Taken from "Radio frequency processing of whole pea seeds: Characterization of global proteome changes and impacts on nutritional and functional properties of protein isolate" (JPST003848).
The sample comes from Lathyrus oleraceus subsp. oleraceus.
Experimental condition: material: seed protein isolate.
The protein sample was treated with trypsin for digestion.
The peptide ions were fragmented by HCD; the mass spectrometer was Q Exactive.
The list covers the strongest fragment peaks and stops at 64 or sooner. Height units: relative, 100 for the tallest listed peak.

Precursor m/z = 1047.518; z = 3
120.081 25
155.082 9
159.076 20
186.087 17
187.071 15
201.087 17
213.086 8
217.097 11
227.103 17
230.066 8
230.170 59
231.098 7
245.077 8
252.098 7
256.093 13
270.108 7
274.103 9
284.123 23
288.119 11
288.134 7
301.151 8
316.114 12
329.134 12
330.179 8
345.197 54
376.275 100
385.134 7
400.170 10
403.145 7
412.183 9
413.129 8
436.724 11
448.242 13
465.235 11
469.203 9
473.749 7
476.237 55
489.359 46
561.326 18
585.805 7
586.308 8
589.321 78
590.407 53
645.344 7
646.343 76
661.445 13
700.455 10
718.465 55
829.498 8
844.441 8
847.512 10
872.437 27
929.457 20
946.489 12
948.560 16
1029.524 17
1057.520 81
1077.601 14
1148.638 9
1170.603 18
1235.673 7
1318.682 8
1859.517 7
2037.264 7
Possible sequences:
1. [+229.1629]-DMIGPEGQIFSAEDADSAETEGATLK[+229.1629], probability 0.99
Theoretical neutral mass: 3139.5273 Da
Bond coverage: 18 of 25
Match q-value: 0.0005
Organism: Pisum sativum
Measured neutral mass: 3139.532 Da
Order not shown by the fragments: P5-E6, F10-D16
Fragment assignments: 120.08: imm F | 155.08: internal GP | 159.08: internal SA | 186.09: internal GQ | 187.07: internal EG | 201.09: internal AE | 213.09: internal ET-H2O | 227.10: internal PE | 230.17: tag ion | 231.10: internal ET | 245.08: internal ED | 256.09: internal ADS-H2O | 270.11: internal SAE-H2O | 274.10: internal ADS | 284.12: internal GPE | 288.12: internal SAE | 316.11: internal AED | 345.20: b1 | 376.28: y1 | 403.15: internal SAED | 412.18: internal PEGQ | 448.24: a2 | 476.24: b2 | 489.36: y2 | 561.33: a3 | 589.32: b3 | 590.41: y3 | 646.34: b4 | 661.45: y4 | 700.46: y5-H2O | 718.47: y5 | 829.50: y6-H2O | 844.44: a6 | 847.51: y6 | 872.44: b6 | 929.46: b7 | 948.56: y7 | 1029.52: a8 | 1057.52: b8 | 1077.60: y8 | 1148.64: y9 | 1170.60: b9 | 1235.67: y10